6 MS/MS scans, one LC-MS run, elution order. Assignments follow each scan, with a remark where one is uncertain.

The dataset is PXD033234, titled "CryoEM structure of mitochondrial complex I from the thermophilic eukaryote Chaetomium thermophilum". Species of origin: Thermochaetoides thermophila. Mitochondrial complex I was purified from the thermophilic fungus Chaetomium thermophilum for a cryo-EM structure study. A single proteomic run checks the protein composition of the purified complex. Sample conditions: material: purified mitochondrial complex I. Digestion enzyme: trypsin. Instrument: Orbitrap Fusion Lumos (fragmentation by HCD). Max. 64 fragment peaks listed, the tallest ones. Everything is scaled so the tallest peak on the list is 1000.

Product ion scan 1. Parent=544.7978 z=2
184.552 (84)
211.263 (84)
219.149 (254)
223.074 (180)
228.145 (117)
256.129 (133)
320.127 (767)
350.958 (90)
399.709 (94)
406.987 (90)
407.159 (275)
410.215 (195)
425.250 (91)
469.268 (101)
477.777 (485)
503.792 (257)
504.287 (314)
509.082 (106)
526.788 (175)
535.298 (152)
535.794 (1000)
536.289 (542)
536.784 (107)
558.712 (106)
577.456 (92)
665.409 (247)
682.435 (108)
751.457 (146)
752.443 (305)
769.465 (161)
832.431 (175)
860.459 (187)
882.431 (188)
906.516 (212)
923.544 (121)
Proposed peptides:
- QKGRLVSPGM(+15.99): high, 99%
Modifications: oxidation on M10
Mass error: +0.2 ppm
Bond coverage: 5 of 9
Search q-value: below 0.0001
Protein match: NADH dehydrogenase [ubiquinone] flavoprotein 1, mitochondrial (CTHT_0040970, G0SA46)
Taxon: Chaetomium thermophilum
Marked peaks: {"y2": 223.074, "y3": 320.127, "y4": 407.159, "y8": 832.431, "b6": 682.435, "b7": 769.465, "b9": 923.544, "y3-CH4SO": 256.129, "b6-NH3": 665.409, "b7-H2O": 751.457, "b7-NH3": 752.443, "b8-NH3^2+": 425.250, "b9-NH3": 906.516, "parent-H2O^2+": 535.794, "parent-NH3^2+": 536.289}

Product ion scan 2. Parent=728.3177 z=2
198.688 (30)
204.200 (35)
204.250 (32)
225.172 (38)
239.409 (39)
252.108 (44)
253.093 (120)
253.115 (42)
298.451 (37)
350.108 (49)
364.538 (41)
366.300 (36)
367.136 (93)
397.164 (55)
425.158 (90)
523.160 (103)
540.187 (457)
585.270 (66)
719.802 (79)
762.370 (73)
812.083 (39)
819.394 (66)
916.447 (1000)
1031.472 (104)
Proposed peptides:
- (+42.01)-MNHDPGPSSSSAAR: fairly high, 90%
Modifications: acetylation on the N-terminus
Mass error: +0.0 ppm
Bond coverage: 4 of 13
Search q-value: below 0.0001
Protein match: DUF1746 domain-containing protein (CTHT_0009400, G0S0B2)
Taxon: Chaetomium thermophilum
Marked peaks: {"y8": 762.370, "y9": 819.394, "y10": 916.447, "y11": 1031.472, "b3": 425.158, "b4": 540.187, "b4-NH3": 523.160, "a3": 397.164, "parent-NH3^2+": 719.802, "internal NH": 252.108, "internal HD": 253.093, "internal NHD": 367.136}

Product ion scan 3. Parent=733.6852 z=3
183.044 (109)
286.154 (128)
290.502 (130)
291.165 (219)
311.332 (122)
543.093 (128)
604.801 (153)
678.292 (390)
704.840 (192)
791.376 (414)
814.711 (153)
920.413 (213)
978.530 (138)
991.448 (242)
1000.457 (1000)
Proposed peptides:
- AKPRPEGLEDDAEIEEESGK: fairly high, 90%
Modifications: none
Mass error: -0.1 ppm
Bond coverage: 7 of 19
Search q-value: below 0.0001
Protein match: Mitochondrial import receptor subunit-like protein (CTHT_0062880, G0SE88)
Taxon: Chaetomium thermophilum
Marked peaks: {"y3": 291.165, "y6": 678.292, "y7": 791.376, "y8": 920.413, "y9": 991.448, "y18^2+": 1000.457, "b9": 978.530, "b11^2+": 604.801, "b13^2+": 704.840}

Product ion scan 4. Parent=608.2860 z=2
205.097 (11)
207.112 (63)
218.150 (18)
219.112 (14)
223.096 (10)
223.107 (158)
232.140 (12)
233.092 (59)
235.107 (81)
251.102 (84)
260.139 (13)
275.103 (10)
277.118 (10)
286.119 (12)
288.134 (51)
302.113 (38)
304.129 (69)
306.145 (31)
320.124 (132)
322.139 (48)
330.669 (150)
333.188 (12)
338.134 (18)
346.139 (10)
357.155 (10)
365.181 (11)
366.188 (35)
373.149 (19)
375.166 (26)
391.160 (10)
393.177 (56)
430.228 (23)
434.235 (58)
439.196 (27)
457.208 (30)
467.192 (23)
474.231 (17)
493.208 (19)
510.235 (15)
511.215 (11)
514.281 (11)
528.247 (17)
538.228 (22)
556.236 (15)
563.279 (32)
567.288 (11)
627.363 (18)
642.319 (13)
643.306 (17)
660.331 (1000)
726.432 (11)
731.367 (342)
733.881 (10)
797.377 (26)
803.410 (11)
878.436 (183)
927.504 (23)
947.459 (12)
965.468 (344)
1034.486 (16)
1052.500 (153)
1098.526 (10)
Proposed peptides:
- YSSFAPETTGR: high, 99%
Modifications: none
Mass error: +0.6 ppm
Bond coverage: 9 of 10
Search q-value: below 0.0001
Protein match: Phospholipase (CTHT_0038480, G0S8L2)
Taxon: Chaetomium thermophilum
Marked peaks: {"y2": 232.140, "y3": 333.188, "y4": 434.235, "y5": 563.279, "y6": 660.331, "y6^2+": 330.669, "y7": 731.367, "y7^2+": 366.188, "y8": 878.436, "y9": 965.468, "y10": 1052.500, "b2": 251.102, "b3": 338.134, "b5": 556.236, "y6-H2O": 642.319, "y6-NH3": 643.306, "y9-H2O": 947.459, "y9-H2O^2+": 474.231, "y10-H2O": 1034.486, "b2-H2O": 233.092, "b3-H2O": 320.124, "b4-H2O": 467.192, "b5-H2O": 538.228, "a2": 223.107, "a5": 528.247, "internal SF-CO": 207.112, "internal FA": 219.112, "internal SF": 235.107, "internal SFA-H2O": 288.134, "internal SSF-H2O": 304.129, "internal SFA": 306.145, "internal SSF": 322.139, "internal SSFA": 393.177}
Further peaks fit a co-eluting peptide: RPM(+15.99)IIVGSGVTEHPDAK (3+), giving y2 218.150, y4 430.228, b4 514.281, y5 567.288, b5 627.363, b6 726.432, y7 797.377, b9 927.504

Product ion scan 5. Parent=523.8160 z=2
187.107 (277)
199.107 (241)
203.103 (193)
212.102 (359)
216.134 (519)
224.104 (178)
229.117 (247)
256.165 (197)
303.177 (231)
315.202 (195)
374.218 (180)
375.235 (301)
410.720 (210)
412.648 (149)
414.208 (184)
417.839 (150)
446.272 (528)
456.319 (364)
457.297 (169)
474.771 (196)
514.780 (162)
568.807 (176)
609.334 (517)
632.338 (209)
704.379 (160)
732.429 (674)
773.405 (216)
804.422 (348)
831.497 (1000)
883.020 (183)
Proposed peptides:
- SKVFEPVLK: fairly high, 90%
Modifications: none
Mass error: +0.3 ppm
Bond coverage: 3 of 8
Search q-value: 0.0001
Protein match: Probable endonuclease LCL3 (CTHT_0013430, G0S1F7)
Taxon: Chaetomium thermophilum
Marked peaks: {"y4": 456.319, "y6": 732.429, "y7": 831.497, "b2": 216.134, "b3": 315.202, "b2-NH3": 199.107}

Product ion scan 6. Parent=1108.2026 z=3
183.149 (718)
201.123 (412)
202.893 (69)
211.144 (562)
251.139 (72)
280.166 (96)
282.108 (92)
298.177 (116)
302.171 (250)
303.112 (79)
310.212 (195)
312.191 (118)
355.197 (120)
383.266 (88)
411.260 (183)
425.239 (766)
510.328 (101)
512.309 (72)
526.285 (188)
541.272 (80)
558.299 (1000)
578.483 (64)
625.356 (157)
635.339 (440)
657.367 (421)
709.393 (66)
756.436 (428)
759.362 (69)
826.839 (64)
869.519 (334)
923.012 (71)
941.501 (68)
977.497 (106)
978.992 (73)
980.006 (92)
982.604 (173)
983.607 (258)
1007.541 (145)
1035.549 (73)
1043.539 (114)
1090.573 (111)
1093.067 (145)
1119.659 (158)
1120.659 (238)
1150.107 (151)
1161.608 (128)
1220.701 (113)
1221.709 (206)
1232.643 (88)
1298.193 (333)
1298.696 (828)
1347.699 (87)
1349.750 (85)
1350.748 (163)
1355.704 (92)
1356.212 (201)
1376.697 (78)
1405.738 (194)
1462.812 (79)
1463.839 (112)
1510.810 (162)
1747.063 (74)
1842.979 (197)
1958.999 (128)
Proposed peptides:
- AAC(+57.02)WNALSEWEKVVEDTTAAINLDPEYVK: low, 60%
- another sequence or form: low, 40%
Marked peaks: {"y5": 635.339, "y8": 977.497, "y9": 1090.573, "y10": 1161.608, "y11": 1232.643, "b3": 303.112}
Further peaks fit a co-eluting peptide: SLTPIVDPSLLVQDSEYLETHLIVVPTNAR (3+), giving b2 201.123, b3 302.171, b5 512.309, y5 558.299, y6 657.367, y7 756.436, y8 869.519, y9 982.604, y10 1119.659, y11 1220.701, y12 1349.750